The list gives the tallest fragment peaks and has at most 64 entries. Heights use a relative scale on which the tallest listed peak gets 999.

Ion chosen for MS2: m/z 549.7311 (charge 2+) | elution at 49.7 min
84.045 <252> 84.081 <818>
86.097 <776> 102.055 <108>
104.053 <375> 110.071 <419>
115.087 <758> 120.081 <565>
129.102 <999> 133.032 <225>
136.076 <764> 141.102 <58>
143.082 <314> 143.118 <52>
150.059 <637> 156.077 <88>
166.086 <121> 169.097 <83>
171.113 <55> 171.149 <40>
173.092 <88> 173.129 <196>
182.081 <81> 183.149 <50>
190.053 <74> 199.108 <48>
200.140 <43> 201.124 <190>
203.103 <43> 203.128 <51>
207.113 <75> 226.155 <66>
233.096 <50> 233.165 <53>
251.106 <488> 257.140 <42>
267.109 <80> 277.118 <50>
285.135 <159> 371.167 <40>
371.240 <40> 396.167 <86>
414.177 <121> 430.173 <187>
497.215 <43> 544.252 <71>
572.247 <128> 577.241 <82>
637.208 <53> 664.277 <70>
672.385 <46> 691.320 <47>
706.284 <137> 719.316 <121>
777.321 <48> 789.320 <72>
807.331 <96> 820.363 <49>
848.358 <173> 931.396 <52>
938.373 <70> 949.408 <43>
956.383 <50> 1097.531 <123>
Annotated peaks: 150.059 [y1 +M]; 251.106 [y2 +T]; 664.277 [y5 +HFE]; 956.383 [y7 +YE]; 143.082 [b2 +AA]; 572.247 [b5 +YEH]; 719.316 [b6 +F]; 848.358 [b7 +E]; 949.408 [b8 +T]; 233.096 [y2-H2O]; 938.373 [y7-H2O]; 931.396 [b8-H2O]; 115.087 [a2]; 544.252 [a5]; 691.320 [a6]; 820.363 [a7]; 257.140 [internal-HF-CO]; 267.109 [internal-EH]; 277.118 [internal-FE]; 285.135 [internal-HF]; 396.167 [internal-EHF-H2O]; 414.177 [internal-EHF]; 430.173 [internal-YEH]; 577.241 [internal-YEHF]; 84.045 [Imm-E-H2O]; 102.055 [Imm-E]; 104.053 [Imm-M]; 110.071 [Imm-H]; 120.081 [Imm-F]; 136.076 [Imm-Y]
Interpretation: AAYEHFETM (0.99)
Molecular formula: C49H67N11O16S; Calculated mass: 1097.4488 Da; Matched intensity: 56%; Bonds covered: 6 of 8; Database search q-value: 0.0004; Protein match: Vinculin (VCL, P18206); Residues: 690-698; Organism: Homo sapiens; Residues the ladder does not order: Y3-E4

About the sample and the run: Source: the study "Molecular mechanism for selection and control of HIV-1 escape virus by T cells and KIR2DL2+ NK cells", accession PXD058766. The study's record names Homo sapiens and Human immunodeficiency virus 1. Sample details: strain: CD4.221-C*12:02; material: B lymphoblastoid cells; treatment: HIV-1 NL4-3 PolV472A infection; genotype: virus Pol V472A mutant; time: 3 days post infection; extract: HLA class I peptides (W6/32 immunoprecipitation); fraction: even fraction pool. The workflow contained no protease digestion step. Measurements were performed with Q Exactive HF as the instrument.